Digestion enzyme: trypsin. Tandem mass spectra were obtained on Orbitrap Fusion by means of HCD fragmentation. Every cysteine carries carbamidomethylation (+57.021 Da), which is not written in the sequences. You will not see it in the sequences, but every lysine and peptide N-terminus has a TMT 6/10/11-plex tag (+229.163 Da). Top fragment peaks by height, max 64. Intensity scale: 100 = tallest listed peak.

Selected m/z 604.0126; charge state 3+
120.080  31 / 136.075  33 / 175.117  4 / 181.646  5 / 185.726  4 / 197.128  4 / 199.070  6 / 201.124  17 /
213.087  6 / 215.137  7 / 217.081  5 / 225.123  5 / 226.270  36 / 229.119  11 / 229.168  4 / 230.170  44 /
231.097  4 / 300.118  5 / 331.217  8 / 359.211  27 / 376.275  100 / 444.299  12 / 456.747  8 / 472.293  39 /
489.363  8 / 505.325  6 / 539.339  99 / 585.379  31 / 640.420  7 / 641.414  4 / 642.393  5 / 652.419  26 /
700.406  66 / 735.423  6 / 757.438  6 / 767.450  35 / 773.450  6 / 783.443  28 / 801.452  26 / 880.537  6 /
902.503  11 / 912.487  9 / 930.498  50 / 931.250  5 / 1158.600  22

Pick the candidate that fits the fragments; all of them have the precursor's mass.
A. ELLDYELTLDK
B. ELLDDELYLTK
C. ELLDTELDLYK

Answer: C, ELLDTELDLYK. Matched b and y ions: 5 for A, 5 for B and 12 for C.

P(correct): 99%
Ions assigned:
  376.275 y1
  539.339 y2
  700.406 b4
  930.498 b6
  230.170 tag ion
  472.293 b2
  767.450 y4
  136.075 imm Y
  585.379 b3
  783.443 b5-H2O
  359.211 b1
  801.452 b5
  652.419 y3
  1158.600 b8
  201.124 int. LD-CO
  444.299 a2
  902.503 a6
  229.119 int. LD
  912.487 b6-H2O
  331.217 a1
  880.537 y5
  199.070 int. DT-H2O
  213.087 int. TE-H2O
  217.081 int. DT
  231.097 int. TE